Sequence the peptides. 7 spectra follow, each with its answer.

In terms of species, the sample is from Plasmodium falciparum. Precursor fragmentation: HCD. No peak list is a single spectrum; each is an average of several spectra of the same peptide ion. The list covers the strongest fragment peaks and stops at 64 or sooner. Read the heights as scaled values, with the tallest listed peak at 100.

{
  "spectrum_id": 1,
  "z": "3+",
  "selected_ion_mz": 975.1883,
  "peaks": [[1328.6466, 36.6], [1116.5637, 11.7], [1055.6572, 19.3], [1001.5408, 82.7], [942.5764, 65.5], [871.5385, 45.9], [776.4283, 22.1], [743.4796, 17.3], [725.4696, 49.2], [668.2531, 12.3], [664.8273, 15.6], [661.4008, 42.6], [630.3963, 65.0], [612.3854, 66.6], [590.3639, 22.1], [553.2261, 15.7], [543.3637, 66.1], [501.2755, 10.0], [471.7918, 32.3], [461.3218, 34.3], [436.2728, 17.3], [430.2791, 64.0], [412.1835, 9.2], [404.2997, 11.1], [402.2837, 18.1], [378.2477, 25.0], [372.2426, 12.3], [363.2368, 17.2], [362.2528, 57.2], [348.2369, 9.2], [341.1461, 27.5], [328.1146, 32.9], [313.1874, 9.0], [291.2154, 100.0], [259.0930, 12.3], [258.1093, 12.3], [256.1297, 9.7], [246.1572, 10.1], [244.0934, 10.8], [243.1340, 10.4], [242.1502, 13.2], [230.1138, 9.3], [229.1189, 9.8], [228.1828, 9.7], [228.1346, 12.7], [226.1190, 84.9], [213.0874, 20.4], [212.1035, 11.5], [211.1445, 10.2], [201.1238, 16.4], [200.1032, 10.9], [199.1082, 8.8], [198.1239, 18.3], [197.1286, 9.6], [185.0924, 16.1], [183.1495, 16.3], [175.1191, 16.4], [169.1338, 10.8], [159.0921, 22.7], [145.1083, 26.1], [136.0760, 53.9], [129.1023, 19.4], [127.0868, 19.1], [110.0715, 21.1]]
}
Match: [iTRAQ4plex]-TALLSIQALLSDPQPDDPQDAEVAK[iTRAQ4plex], probability 0.99
Monoisotopic mass: 2922.5430 Da
Matched peaks: whole tag 145.1083, int. DP-CO 185.0924, int. PQ-CO 198.1239, int. QA 200.1032, int. LS 201.1238, int. DP 213.0874, int. PQ 226.1190, int. EV 229.1189, int. IQ 242.1502, int. QD 244.0934, b1 246.1572, y1 291.2154, int. IQA 313.1874, int. PDD 328.1146, int. DPQ 341.1461, y2 362.2528, a3 402.2837, int. PQDA 412.1835, b3 430.2791, y3 461.3218, y8++ 501.2755, b4 543.3637, int. PQPDD 553.2261, y4 590.3639, b5-H2O 612.3854, b5 630.3963, y5 661.4008, y11++ 664.8273, int. PDDPQD 668.2531, b6-H2O 725.4696, b6 743.4796, y6 776.4283, b7 871.5385, b8 942.5764, y8 1001.5408, b9 1055.6572, y9 1116.5637, y11 1328.6466

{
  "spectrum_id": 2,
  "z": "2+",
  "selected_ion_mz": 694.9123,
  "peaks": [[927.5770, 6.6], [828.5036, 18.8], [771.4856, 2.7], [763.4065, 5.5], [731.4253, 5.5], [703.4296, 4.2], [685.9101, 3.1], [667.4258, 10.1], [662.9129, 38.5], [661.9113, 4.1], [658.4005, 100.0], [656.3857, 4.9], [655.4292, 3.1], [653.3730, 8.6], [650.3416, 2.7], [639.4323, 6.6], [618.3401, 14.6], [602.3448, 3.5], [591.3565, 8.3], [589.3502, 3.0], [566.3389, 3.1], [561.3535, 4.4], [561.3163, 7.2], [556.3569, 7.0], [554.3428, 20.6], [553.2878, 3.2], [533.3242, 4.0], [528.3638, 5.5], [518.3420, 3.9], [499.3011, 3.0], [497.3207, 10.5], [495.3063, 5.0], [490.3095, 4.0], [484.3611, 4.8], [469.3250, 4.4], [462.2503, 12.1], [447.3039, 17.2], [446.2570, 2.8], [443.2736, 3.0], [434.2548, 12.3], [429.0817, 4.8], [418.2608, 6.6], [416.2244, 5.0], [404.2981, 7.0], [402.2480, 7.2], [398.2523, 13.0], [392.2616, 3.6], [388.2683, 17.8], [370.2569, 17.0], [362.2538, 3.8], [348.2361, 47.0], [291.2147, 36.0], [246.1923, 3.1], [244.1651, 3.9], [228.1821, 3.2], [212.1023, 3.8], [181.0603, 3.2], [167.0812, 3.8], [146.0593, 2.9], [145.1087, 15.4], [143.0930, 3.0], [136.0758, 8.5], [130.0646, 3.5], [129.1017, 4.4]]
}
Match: [iTRAQ4plex]-M[Oxidation]GLVGLPNVGK[iTRAQ4plex], probability 0.99
Monoisotopic mass: 1387.8101 Da
Matched peaks: whole tag 145.1087, int. PN 212.1023, y1 291.2147, y2 348.2361, b3-CH4SO 398.2523, a3 434.2548, y3 447.3039, b3 462.2503, b4-CH4SO 497.3207, a4 533.3242, b5-CH4SO 554.3428, b4 561.3163, y4 561.3535, b5 618.3401, y5 658.4005, precursor-CH4SO++ 662.9129, b6-CH4SO 667.4258, precursor-H2O++ 685.9101, a6 703.4296, b6 731.4253, y6 771.4856, y8 927.5770

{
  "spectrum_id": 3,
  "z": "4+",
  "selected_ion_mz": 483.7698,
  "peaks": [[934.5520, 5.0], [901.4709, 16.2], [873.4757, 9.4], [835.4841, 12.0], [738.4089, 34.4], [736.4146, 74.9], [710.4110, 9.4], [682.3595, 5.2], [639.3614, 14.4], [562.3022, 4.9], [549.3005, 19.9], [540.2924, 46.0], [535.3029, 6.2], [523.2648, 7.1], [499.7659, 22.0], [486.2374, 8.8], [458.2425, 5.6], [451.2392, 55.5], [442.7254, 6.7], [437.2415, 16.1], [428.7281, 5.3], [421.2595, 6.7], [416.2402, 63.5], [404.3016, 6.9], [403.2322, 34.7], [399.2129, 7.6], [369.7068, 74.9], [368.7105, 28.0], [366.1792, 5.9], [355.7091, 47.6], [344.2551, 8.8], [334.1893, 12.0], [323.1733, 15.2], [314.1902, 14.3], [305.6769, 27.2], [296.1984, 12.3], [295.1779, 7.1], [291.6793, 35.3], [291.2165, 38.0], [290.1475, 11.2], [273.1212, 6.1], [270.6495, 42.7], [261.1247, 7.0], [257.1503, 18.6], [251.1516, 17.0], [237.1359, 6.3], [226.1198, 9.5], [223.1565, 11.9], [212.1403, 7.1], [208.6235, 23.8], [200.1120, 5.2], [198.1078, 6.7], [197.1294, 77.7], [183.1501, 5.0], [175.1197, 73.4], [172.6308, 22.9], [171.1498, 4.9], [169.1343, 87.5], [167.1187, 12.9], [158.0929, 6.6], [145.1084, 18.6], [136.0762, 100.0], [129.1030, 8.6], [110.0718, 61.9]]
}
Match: [iTRAQ4plex]-RDPPQYPVVPVHLDR, probability 0.99
Monoisotopic mass: 1931.0499 Da
Matched peaks: imm(H) 110.0718, imm(Y) 136.0762, whole tag 145.1084, y1-NH3 158.0929, int. PV-CO 169.1343, y1 175.1197, int. PV 197.1294, b2-NH3++ 200.1120, b2++ 208.6235, int. HL-CO 223.1565, int. PQ 226.1198, int. VH 237.1359, int. HL 251.1516, b3++ 257.1503, int. YP 261.1247, y4++ 270.6495, y2-NH3 273.1212, y2 290.1475, int. PVV 296.1984, b4++ 305.6769, int. PPQ 323.1733, int. PVH 334.1893, int. HLD 366.1792, y6++ 368.7105, b5++ 369.7068, b2-NH3 399.2129, y3 403.2322, b2 416.2402, b6-NH3++ 442.7254, b6++ 451.2392, int. PPQY 486.2374, b7++ 499.7659, y4-NH3 523.2648, y4 540.2924, b8++ 549.3005, int. PVHLD 562.3022, y5 639.3614, int. PPQYPV 682.3595, a5 710.4110, y6 736.4146, b5 738.4089, y7 835.4841, a6 873.4757, b6 901.4709, y8 934.5520

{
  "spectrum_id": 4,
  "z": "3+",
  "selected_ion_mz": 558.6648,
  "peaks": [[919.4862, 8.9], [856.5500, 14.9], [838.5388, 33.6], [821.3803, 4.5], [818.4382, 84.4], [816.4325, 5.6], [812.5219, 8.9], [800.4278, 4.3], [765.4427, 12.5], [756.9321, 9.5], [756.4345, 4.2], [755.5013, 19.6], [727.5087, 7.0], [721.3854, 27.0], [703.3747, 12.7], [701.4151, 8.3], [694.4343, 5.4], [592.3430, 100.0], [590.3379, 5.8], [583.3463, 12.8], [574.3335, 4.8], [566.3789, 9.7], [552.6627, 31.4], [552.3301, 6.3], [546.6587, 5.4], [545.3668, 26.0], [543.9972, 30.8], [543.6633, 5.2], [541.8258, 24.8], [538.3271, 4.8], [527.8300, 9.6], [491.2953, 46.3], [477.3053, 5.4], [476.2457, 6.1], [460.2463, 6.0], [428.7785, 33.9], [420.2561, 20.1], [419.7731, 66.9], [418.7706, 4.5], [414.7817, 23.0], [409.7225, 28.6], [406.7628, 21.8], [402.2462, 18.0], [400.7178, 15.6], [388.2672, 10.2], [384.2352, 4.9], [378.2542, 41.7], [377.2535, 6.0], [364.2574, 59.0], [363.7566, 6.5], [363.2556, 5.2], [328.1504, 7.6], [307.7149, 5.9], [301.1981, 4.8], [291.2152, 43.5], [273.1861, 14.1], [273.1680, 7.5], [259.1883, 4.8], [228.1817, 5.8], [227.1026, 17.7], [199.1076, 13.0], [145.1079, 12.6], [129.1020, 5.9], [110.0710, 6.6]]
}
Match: [iTRAQ4plex]-QK[iTRAQ4plex]PITPETAEK[iTRAQ4plex], probability 0.99
Monoisotopic mass: 1672.9725 Da
Matched peaks: whole tag 145.1079, int. TP 199.1076, int. PE 227.1026, b1 273.1680, b2++ 273.1861, y1 291.2152, int. TPE 328.1504, b4++ 378.2542, y6-H2O++ 400.7178, y2-H2O 402.2462, y6++ 409.7225, b5-H2O++ 419.7731, y2 420.2561, b5++ 428.7785, y7++ 460.2463, b6++ 477.3053, y3 491.2953, b7++ 541.8258, b2 545.3668, precursor-H2O+++ 552.6627, y4-H2O 574.3335, b8-H2O++ 583.3463, y4 592.3430, y10++ 701.4151, y5-H2O 703.3747, y5 721.3854, a4 727.5087, b4 755.5013, y6-H2O 800.4278, y6 818.4382, b5-H2O 838.5388, b5 856.5500, y7 919.4862

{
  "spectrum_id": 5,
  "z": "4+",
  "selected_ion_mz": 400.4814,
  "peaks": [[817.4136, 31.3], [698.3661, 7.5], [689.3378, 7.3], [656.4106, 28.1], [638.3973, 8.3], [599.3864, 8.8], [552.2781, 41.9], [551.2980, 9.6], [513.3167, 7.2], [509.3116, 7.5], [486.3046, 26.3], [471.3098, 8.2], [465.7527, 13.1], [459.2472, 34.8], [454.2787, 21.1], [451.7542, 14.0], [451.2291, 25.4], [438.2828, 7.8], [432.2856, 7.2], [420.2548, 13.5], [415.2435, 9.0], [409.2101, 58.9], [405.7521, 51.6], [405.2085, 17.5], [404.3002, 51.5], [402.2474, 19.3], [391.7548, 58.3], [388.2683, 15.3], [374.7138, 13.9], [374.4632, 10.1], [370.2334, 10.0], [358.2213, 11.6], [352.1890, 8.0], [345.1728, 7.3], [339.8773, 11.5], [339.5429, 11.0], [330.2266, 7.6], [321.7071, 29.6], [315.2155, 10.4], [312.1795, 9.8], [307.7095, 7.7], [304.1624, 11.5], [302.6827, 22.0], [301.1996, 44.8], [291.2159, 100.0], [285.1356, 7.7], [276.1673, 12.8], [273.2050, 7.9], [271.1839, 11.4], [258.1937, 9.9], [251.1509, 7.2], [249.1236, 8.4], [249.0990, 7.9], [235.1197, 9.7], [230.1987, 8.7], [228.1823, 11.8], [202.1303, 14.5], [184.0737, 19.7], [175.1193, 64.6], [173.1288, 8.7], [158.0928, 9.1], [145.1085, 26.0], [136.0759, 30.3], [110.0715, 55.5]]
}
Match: [iTRAQ4plex]-RLC[Carbamidomethyl]ENIAGHLK[iTRAQ4plex], probability 0.99
Monoisotopic mass: 1597.8966 Da
Matched peaks: imm(H) 110.0715, whole tag 145.1085, y3++ 271.1839, y1-H2O 273.2050, y1 291.2159, b4++ 352.1890, y6++ 391.7548, y2 404.3002, b5++ 409.2101, b6++ 465.7527, b5 817.4136

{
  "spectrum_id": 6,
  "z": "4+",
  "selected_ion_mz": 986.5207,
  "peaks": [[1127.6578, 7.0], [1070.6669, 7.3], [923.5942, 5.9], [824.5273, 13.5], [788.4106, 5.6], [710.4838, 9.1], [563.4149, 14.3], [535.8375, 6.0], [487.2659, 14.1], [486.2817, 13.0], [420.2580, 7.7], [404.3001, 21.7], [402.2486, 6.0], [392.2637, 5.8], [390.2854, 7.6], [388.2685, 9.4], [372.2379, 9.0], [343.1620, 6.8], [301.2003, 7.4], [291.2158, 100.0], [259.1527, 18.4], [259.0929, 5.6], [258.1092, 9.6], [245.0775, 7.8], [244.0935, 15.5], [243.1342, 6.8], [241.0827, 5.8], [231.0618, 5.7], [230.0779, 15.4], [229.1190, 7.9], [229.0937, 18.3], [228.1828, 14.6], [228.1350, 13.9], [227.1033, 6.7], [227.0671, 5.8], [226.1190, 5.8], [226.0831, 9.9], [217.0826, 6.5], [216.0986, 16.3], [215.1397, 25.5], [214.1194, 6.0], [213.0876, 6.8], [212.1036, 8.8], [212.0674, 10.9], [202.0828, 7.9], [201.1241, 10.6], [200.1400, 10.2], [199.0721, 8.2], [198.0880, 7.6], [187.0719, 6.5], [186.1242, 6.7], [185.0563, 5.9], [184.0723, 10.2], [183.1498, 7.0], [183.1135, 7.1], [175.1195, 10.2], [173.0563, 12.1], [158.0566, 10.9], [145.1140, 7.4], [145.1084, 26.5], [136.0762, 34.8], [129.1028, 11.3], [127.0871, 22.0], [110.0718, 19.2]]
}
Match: [iTRAQ4plex]-NLNSTNTNNNMNNVAFLRPETAQGIFVNFK[iTRAQ4plex]K[iTRAQ4plex], probability 0.90
Monoisotopic mass: 3942.0536 Da
Matched peaks: whole tag 145.1084, b1 259.1527, y1 291.2158, b2 372.2379, b3 486.2817, y6++ 535.8375, y2 563.4149, y3 710.4838, b6 788.4106, y4 824.5273, y5 923.5942, y6 1070.6669, y17++ 1127.6578

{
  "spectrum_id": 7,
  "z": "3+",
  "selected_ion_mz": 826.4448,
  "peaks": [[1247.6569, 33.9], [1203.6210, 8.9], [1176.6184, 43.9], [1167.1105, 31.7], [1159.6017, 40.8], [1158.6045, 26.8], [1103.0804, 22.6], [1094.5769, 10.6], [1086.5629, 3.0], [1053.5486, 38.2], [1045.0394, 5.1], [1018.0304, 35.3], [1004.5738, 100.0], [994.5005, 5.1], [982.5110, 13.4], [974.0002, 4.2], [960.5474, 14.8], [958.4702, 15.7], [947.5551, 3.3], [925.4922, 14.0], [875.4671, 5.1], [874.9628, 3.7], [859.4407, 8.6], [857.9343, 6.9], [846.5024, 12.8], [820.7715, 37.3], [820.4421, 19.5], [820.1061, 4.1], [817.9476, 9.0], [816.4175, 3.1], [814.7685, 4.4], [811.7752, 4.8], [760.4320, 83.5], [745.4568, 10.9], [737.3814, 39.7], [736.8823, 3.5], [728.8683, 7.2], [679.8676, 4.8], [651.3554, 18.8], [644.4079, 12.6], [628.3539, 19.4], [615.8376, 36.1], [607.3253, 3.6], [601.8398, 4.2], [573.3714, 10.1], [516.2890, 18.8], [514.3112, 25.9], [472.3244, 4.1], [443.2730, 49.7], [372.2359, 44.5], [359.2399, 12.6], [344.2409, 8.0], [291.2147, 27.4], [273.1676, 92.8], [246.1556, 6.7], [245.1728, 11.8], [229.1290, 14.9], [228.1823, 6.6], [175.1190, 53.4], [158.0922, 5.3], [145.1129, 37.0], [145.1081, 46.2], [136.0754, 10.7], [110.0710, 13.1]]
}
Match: [iTRAQ4plex]-QVAANTNDK[iTRAQ4plex]AGDGTTTATILAR, probability 0.99
Monoisotopic mass: 2476.3125 Da
Matched peaks: whole tag 145.1081, y1-NH3 158.0922, y1 175.1190, y2-NH3 229.1290, a1 245.1728, y2 246.1556, b1 273.1676, a2 344.2409, y3 359.2399, b2 372.2359, b3 443.2730, y4 472.3244, b4 514.3112, int. DK[iTRAQ4plex]AG 516.2890, y5 573.3714, b9-NH3++ 607.3253, b9++ 615.8376, b5 628.3539, y6 644.4079, b10++ 651.3554, b11++ 679.8676, b12-NH3++ 728.8683, b12++ 737.3814, y7 745.4568, y14++ 760.4320, b14++ 816.4175, y15++ 817.9476, precursor-H2O+++ 820.4421, precursor-NH3+++ 820.7715, y8 846.5024, b15-H2O++ 857.9343, y16++ 874.9628, y16++ iso1 875.4671, y17++ 925.4922, y9 947.5551, b8 958.4702, y18-NH3++ 974.0002, y18++ 982.5110, b18-H2O++ 994.5005, y10 1004.5738, y19++ 1018.0304, y20-NH3++ 1045.0394, y20++ 1053.5486, y21-NH3++ 1094.5769, y21++ 1103.0804, y12-H2O 1158.6045, y12-NH3 1159.6017, y12 1176.6184, y13 1247.6569